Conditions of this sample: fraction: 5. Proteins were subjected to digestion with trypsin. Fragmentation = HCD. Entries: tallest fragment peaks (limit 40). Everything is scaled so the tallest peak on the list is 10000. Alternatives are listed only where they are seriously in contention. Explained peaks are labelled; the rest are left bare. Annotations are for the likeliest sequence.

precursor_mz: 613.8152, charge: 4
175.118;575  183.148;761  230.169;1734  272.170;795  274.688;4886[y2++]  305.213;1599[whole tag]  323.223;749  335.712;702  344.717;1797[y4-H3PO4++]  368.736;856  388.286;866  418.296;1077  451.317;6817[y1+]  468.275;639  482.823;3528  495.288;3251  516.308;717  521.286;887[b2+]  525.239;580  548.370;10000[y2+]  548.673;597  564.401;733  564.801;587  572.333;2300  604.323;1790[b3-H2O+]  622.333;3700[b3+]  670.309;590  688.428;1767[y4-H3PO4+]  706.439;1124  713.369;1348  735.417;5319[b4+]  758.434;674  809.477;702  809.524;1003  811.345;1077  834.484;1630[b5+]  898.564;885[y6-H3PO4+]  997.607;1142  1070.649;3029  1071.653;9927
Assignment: [TMTpro]-SETLVNAQQT[Phospho]PLGT[Phospho]PK[TMTpro]
Est. probability: 0.45